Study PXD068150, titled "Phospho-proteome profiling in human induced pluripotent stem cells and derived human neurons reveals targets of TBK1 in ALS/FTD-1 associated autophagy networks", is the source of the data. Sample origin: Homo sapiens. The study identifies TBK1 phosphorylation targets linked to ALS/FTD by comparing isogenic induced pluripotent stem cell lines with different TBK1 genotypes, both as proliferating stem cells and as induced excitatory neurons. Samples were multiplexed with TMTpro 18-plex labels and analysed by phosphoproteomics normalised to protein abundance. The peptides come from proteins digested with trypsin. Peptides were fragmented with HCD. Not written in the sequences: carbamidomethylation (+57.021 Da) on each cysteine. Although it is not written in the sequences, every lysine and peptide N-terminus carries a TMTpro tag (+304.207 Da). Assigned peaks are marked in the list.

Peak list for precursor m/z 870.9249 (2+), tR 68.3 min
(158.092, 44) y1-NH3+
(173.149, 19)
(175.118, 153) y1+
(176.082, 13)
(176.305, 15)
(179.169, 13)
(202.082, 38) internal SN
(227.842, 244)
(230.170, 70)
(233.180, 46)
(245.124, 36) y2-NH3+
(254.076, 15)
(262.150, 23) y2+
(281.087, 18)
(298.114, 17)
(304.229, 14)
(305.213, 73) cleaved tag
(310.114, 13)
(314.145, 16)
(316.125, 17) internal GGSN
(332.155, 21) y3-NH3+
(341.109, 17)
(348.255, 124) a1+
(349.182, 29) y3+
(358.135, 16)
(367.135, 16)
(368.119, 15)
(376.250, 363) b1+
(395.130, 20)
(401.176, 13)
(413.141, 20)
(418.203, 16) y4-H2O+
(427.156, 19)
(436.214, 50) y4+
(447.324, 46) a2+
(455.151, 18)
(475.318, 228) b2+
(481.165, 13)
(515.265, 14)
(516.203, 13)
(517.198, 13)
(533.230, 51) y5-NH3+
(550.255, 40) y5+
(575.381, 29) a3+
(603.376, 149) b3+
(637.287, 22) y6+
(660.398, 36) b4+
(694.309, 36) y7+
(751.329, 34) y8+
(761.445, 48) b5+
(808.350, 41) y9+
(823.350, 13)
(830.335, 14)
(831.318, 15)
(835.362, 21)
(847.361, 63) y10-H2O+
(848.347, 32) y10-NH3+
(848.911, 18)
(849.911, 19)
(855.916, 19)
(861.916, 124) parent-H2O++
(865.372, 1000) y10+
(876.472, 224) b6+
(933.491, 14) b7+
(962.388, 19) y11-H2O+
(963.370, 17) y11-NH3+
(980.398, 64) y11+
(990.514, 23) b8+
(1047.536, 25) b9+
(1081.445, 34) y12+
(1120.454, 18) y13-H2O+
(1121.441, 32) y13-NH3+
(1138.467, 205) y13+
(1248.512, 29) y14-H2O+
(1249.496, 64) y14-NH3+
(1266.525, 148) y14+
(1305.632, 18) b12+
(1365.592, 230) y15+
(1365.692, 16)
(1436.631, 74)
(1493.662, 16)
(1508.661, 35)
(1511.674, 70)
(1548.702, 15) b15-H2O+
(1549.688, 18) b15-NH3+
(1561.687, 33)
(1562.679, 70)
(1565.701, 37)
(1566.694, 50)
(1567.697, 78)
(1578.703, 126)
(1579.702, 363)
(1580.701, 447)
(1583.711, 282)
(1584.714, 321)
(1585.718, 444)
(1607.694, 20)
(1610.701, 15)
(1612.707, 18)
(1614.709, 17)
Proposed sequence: AVQGTDGGGGSNSSSR (prob. 99%)
Theoretical neutral mass: 1739.8359 Da; Precursor error: -0.4 ppm; Backbone bonds with an ion: 15 of 15; From protein: Oxysterol-binding protein-related protein 10 (OSBPL10, Q9BXB5); Residues: 4-19; Species: Homo sapiens; Residues whose order the peaks leave open: none